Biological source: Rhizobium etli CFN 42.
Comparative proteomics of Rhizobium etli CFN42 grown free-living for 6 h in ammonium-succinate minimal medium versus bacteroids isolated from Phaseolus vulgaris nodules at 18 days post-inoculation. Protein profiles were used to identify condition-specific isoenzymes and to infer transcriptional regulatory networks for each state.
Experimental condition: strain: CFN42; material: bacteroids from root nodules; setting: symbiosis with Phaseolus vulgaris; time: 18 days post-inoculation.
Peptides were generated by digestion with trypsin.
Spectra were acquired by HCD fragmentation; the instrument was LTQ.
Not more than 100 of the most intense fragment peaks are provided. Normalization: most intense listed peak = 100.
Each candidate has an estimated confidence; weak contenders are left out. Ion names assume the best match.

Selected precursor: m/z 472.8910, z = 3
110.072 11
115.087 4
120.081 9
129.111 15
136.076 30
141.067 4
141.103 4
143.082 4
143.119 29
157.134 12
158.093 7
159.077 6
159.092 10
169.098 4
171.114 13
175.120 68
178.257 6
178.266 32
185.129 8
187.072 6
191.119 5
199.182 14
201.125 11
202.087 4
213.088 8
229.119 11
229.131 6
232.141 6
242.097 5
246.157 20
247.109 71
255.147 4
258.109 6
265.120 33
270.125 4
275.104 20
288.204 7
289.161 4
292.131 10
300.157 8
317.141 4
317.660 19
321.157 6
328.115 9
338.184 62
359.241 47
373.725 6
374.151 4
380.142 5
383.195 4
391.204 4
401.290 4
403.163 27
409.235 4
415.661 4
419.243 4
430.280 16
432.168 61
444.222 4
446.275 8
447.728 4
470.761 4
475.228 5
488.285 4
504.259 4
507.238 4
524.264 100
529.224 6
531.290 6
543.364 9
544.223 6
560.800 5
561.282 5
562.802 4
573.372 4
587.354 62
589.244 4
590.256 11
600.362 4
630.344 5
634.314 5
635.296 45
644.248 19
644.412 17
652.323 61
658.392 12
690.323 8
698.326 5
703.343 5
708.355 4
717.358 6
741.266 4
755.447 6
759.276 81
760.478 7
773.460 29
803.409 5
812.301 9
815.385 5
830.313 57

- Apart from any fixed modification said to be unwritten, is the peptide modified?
  Yes - carbamidomethylation on C2.

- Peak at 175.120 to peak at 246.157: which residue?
  Measured gap 71.037 versus residue mass 71.037: a match to alanine (A).

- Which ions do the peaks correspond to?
  759.276: b6
175.120: y1
587.354: y5
432.168: b3
830.313: b7
359.241: y3
246.157: y2
644.248: b5
658.392: y6
812.301: b7-H2O
328.115: internal DPD
300.157: internal DAL
158.093: y1-NH3
529.224: b4
229.131: y2-NH3
380.142: b6++
415.661: b7++
741.266: b6-H2O
317.141: b2

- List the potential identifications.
  RC[Carbamidomethyl]DPDDALDIAR (0.99)

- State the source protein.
  Hypothetical conserved protein (RHE_CH01087, Q2KB91), residues 58 to 69.

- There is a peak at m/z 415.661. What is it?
  The annotation at m/z 415.661 is b7++, which stands for the first 7 residues (RCDPDDA), charge 2+.

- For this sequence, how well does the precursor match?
  The m/z calculates to 472.8894, so the error is +3.4 ppm.

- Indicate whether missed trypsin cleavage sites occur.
  1, C-terminal to R1.